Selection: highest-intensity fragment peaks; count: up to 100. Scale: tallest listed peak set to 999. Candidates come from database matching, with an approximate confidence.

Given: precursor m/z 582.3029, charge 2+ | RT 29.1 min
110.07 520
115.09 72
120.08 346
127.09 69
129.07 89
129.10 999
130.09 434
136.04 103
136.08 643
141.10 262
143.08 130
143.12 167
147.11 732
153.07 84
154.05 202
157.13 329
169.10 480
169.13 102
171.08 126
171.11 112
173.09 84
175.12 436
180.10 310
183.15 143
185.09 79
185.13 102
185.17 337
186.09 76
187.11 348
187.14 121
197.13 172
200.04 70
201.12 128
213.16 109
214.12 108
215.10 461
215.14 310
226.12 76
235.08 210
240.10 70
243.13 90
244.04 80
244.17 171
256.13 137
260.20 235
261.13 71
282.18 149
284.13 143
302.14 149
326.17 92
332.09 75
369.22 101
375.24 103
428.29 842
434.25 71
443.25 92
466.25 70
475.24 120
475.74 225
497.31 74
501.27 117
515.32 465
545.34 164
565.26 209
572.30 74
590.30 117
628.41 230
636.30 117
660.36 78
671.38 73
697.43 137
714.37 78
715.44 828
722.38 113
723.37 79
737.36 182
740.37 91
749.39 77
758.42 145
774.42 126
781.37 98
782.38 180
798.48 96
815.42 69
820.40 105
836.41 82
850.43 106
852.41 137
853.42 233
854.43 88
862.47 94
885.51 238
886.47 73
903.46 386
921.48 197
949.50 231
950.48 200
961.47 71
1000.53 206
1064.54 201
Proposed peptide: VDSM[+15.9949]SLSPALK (0.99)
PTMs: oxidation on M4 | Formula: C49H86N12O18S | Calculated monoisotopic mass: 1162.5904 Da | Precursor error: +0.7 ppm | Explained intensity: 37% | Bonds covered: 8 of 10 | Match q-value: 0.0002 | Stretches of unproven order: S5-L6, P8-A9
Fragment matches:
- 129.10: y1-H2O
- 428.29: y4
- 715.44: y7
- 147.11: y1
- 515.32: y5
- 215.10: b2
- 130.09: y1-NH3
- 187.11: a2
- 885.51: y9-CH4SO
- 260.20: y2
- 949.50: y9
- 1000.53: y10-CH4SO
- 1064.54: y10
- 302.14: b3
- 282.18: int PAL
- 284.13: b3-H2O
- 256.13: int SPA
- 697.43: y7-H2O
- 369.22: int LSPA
- 862.47: y8
- 497.31: y5-H2O
- 466.25: y9-H2O 2+

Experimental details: Digest: trypsin. The data were collected using HCD fragmentation.